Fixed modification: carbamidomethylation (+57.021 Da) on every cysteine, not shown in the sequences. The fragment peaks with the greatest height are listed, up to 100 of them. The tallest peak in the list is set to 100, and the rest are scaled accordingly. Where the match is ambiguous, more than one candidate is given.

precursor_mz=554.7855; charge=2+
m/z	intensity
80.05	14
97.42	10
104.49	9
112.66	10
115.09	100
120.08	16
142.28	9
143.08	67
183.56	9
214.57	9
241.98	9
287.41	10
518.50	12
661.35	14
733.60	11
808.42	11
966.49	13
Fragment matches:
661.35	y6
808.42	y7 +F
966.49	y9 +GT
143.08	b2 +AA
115.09	a2
120.08	imm. F
ID: AAGTFNEALSK
Chance of being right: 90%
Precursor error: +0.4 ppm; Explained intensity: 66%; Bonds covered: 3 of 10; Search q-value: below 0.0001; From protein: Putative 4Fe-4S ferredoxin iron-sulfur binding domain protein (NVIE_023810, A0A060HU55); Protein's organism: Nitrososphaera viennensis; Measured neutral mass: 1107.556 Da; Residues whose order the peaks leave open: G3-T4, N6-K11

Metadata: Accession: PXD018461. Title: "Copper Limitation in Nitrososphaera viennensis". The origin of the sample is Nitrososphaera viennensis EN76. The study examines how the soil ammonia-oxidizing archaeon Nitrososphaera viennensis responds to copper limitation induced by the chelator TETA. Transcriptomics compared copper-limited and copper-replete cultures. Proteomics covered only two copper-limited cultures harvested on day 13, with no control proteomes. The sample: strain: EN76; material: cells; treatment: copper limitation (TETA chelator); time: 13 days; extract: TRIzol protein extract. Enzyme: trypsin. Acquisition was done on Q Exactive Plus. Fragment peaks have been charge-reduced to 1+ wherever their charge could be determined.